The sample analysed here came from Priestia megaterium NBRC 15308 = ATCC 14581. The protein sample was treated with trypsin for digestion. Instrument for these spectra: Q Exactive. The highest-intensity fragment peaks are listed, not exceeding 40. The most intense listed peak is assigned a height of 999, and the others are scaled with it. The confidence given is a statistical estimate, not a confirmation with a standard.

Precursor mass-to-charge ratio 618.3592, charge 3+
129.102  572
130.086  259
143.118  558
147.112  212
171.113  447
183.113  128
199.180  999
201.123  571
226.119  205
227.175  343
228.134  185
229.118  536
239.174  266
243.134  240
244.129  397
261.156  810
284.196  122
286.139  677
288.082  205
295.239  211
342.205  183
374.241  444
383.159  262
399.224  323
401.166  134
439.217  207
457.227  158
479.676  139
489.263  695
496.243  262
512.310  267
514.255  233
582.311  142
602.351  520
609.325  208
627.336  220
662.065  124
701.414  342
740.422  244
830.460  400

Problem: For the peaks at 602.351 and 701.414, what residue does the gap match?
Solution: Delta = 99.063; match: valine (V) (residue mass 99.068).

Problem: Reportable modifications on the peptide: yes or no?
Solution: No modification to report.

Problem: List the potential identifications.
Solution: ILLDDGLIGLEVLDINK, almost certain

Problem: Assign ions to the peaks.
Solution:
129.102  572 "y1-18"
130.086  259 "y1-17"
143.118  558 "GL-28 internal"
147.112  212 "y1"
171.113  447 "GL internal"
183.113  128 "?"
199.180  999 "a2"
201.123  571 "LD-28 internal"
226.119  205 "?"
227.175  343 "b2"
228.134  185 "IN internal"
229.118  536 "LD internal"
239.174  266 "?"
243.134  240 "LE internal"
244.129  397 "y2-17"
261.156  810 "y2"
284.196  122 "GLI internal"
286.139  677 "DGL internal"
288.082  205 "DDG internal"
295.239  211 "?"
342.205  183 "y6-18(2+)"
374.241  444 "y3"
383.159  262 "?"
399.224  323 "DGLI internal"
401.166  134 "LDDG internal"
439.217  207 "?"
457.227  158 "LLDD internal"
479.676  139 "?"
489.263  695 "y4"
496.243  262 "?"
512.310  267 "?"
514.255  233 "?"
582.311  142 "?"
602.351  520 "y5"
609.325  208 "b6-18"
627.336  220 "b6"
662.065  124 "?"
701.414  342 "y6"
740.422  244 "b7"
830.460  400 "y7"

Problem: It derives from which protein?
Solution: Pyruvate kinase (pyk, A0A0B6AVB4), residues 121 to 137.